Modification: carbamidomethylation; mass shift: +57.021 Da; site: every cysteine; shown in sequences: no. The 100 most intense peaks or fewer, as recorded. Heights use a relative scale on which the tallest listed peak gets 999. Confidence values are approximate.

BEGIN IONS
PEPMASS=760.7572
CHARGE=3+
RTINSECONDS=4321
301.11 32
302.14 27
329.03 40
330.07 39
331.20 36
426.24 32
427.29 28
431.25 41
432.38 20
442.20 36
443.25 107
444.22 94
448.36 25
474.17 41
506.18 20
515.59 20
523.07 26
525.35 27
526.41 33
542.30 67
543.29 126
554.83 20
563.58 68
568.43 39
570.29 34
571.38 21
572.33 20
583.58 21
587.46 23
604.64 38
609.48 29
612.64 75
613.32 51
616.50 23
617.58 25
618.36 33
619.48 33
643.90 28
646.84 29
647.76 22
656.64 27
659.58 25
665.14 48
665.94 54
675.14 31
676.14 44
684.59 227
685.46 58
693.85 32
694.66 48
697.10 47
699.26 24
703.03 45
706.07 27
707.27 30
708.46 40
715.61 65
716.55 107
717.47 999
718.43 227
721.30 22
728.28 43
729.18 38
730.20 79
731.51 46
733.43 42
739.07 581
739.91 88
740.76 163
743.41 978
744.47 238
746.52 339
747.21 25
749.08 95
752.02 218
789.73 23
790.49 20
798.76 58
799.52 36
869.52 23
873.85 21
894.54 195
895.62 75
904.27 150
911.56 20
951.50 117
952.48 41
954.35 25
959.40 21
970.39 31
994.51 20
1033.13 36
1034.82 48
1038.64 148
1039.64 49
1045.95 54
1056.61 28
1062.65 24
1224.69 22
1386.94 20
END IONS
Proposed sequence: IVETAK[Carbamyl]RSGASVSGPIPLPTEK - leaning, 70%; [Carbamyl]-IVETAKRSGASVSGPIPLPTEK - doubtful, 15%; anything else - doubtful, 15%
Organism: Bacillus subtilis
Matched peaks for the leading candidate:
  894.54 y8+
  904.27 b18++
  1038.64 y10+
  951.50 y9+
  443.25 b4+
  895.62 y8+ isotope
  474.17 y4+
  570.29 y5-NH3+
  693.85 b14++
  1056.61 b10+

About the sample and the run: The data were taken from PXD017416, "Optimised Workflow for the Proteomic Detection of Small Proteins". The sample was sourced from Bacillus subtilis subsp. subtilis str. 168. Sample details: strain: 168 trp+; material: cells; extract: Lys-C digest; method: LTQ Orbitrap Elite, CID. The method of fragmentation was CID. Fragment m/z values are accurate only to about 0.5.